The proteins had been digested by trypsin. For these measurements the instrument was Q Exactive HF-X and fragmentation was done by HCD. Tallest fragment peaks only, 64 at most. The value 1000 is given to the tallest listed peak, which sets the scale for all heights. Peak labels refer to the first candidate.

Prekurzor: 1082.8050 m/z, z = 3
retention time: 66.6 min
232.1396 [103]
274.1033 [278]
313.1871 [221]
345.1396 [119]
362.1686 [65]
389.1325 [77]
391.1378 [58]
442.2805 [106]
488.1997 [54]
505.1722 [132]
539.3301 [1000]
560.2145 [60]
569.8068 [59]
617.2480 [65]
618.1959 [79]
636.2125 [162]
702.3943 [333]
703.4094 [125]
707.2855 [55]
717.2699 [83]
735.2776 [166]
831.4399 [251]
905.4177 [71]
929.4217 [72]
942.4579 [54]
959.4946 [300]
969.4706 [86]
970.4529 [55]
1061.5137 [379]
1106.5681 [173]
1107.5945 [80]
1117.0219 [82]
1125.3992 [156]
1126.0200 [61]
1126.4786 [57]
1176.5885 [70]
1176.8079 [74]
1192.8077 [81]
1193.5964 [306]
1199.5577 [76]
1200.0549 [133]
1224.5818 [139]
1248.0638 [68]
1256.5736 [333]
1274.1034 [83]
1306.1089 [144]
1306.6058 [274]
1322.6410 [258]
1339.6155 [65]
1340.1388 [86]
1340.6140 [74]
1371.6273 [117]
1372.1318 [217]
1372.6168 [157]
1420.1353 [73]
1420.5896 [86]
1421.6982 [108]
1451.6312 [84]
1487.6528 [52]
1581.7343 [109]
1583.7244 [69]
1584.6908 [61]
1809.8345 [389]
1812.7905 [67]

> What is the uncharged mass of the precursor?
3245.393 Da, found by subtracting 1.00728 from the m/z and multiplying the difference by 3.

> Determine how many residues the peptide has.
Residues: 28.

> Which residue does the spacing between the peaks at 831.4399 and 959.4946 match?
Delta = 128.0547; match: glutamine (Q) (residue mass 128.0586).

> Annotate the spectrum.
232.1396: y2 +GR; 442.2805: y4 +PL; 539.3301: y5 +P; 702.3943: y6 +Y; 831.4399: y7 +E; 959.4946: y8 +Q; 1106.5681: y9 +F; 1193.5964: y10 +S; 1322.6410: y11 +E; 1421.6982: y12 +V; 1581.7343: y13 +C[Carbamidomethyl]; 1809.8345: y15 +PM; 905.4177: y15++; 969.4706: y16++ +K; 1061.5137: y18++ +PS; 1126.0200: y19++ +E; 1199.5577: y20++ +M[Oxidation]; 1256.5736: y21++ +N; 1306.1089: y22++ +V; 1371.6273: y23++ +M; 1451.6312: y24++ +C[Carbamidomethyl]; 274.1033: b3 +TGD; 345.1396: b4 +A; 505.1722: b5 +C[Carbamidomethyl]; 636.2125: b6 +M; 735.2776: b7 +V; 1125.3992: b10 +NM[Oxidation]E; 942.4579: y8-NH3; 1176.5885: y10-NH3; 1117.0219: y19-H2O++; 1248.0638: y21-NH3++; 1274.1034: y22-CH4SO++; 618.1959: b6-H2O; 717.2699: b7-H2O; 707.2855: a7; 313.1871: PSK internal; 389.1325: PMC[Carbamidomethyl] internal; 488.1997: PMC[Carbamidomethyl]V internal; 1200.0549: y20++ 13C; 1306.6058: y22++ 13C; 1372.1318: y23++ 13C

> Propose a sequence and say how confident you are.
#1 TGDAC[Carbamidomethyl]MVNM[Oxidation]EPSKPMC[Carbamidomethyl]VESFQEYPPLGR, probability 99%

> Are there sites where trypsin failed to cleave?
There are none.

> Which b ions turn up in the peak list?
b3, b4, b5, b6, b7 and b10.

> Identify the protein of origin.
Elongation factor 1-alpha (EEF1A2, D7FZS6), residues 384 to 411.

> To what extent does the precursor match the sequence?
By calculation the m/z is 1082.8059, which means an error of -0.9 ppm.